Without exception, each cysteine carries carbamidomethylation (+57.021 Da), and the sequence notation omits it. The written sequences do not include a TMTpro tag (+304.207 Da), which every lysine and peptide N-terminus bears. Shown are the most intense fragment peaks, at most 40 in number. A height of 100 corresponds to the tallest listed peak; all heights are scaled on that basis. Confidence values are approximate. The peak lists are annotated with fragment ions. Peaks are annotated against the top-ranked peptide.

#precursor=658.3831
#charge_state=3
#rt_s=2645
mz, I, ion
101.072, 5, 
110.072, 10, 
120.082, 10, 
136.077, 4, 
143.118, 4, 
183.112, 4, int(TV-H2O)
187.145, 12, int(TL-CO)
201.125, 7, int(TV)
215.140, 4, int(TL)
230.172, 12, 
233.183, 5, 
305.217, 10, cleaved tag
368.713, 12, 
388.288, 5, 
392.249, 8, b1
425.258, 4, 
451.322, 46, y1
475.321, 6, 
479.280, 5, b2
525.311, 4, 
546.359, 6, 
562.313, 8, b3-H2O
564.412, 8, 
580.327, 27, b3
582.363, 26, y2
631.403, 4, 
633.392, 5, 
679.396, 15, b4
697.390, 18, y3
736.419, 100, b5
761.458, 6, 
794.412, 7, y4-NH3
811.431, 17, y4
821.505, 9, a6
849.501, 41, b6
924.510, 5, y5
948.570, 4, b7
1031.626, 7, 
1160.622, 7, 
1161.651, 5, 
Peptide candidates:
  SSTVGLVTLNDMK	very strong, 99%
Calculated monoisotopic mass: 1972.1160 Da; Backbone bonds with an ion: 12 of 12; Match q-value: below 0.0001; Precursor neutral mass: 1972.127 Da

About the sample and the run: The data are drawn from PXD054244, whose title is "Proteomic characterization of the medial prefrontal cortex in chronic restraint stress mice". Species sampled: Mus musculus. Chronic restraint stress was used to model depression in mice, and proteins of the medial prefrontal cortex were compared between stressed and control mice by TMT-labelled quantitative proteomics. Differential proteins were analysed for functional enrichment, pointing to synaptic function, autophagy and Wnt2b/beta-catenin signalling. The sample: material: medial prefrontal cortex. The peptides come from proteins digested with trypsin. Instrument = Orbitrap Fusion Lumos.